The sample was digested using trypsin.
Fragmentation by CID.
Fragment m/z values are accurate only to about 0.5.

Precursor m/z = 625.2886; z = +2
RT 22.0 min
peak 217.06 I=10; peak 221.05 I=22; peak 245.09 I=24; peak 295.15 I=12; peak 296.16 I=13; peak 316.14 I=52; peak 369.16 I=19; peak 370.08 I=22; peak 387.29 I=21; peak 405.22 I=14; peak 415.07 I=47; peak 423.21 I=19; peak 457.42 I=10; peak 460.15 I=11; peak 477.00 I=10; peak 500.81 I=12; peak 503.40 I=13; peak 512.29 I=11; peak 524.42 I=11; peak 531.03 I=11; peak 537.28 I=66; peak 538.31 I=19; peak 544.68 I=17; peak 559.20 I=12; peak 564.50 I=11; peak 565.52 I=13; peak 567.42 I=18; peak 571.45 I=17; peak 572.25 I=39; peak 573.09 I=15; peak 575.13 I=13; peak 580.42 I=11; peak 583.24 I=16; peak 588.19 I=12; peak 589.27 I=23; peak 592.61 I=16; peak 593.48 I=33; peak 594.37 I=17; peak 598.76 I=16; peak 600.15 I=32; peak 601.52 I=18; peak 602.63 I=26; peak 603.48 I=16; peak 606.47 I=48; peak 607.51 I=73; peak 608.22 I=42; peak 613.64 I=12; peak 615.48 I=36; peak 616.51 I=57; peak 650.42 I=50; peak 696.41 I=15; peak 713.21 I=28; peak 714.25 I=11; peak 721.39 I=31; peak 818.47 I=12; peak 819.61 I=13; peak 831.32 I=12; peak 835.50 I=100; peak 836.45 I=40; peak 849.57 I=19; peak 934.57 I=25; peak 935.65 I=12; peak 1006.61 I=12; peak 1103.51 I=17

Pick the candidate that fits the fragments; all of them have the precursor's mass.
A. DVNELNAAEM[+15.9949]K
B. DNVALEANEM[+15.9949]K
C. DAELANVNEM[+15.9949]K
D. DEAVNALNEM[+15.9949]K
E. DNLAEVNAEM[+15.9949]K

D fits best.

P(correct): 0.99
Fragment ions: y3 +EM[+15.9949]K at 423.21, y4 +N at 537.28, y5 +L at 650.42, y6 +A at 721.39, y7 +N at 835.50, y8 +V at 934.57, y9 2+ +A at 503.40, b2 +DE at 245.09, b3 +A at 316.14, b4 +V at 415.07, b6 +NA at 600.15, b7 +L at 713.21, b10 +NEM[+15.9949] at 1103.51, y3-H2O at 405.22, b5-NH3 at 512.29, b6-NH3 at 583.24, b7-NH3 at 696.41, a2 at 217.06, a4 at 387.29, precursor-H2O 2+ at 616.51, y4 M+1 at 538.31, b7 M+1 at 714.25, y7 M+1 at 836.45, y8 M+1 at 935.65